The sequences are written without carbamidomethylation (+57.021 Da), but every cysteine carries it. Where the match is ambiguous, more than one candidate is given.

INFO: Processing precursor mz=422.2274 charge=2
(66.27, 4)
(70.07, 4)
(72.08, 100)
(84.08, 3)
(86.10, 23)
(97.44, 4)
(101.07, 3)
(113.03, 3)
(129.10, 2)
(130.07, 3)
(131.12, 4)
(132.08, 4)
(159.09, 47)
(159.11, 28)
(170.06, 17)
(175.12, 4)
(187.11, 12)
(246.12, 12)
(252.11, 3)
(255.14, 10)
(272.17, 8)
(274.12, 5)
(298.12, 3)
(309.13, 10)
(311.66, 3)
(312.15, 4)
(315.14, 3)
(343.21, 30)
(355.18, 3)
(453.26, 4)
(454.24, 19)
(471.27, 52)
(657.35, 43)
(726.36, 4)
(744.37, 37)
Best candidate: VSWQAPR
Estimated confidence: very high
Mods: none | Error: +0.4 ppm | Termini: one end was not made by the enzyme | Order not shown by the fragments: none
Fragment matches: Imm-V = 72.08; y4+ = 471.27; Imm-W = 159.09; y5+ = 657.35; y6+ = 744.37; y3+ = 343.21; a2+ = 159.11; y4-NH3+ = 454.24; b2+ = 187.11; internal SW-CO = 246.12; y2-NH3+ = 255.14; y2+ = 272.17; internal SW = 274.12; y1+ = 175.12; y4-H2O+ = 453.26; Imm-P = 70.07; y6-H2O+ = 726.36; internal WQ = 315.14; b3-H2O+ = 355.18; Imm-Q = 101.07

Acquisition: Digested with trypsin. These spectra were measured on Q Exactive Plus.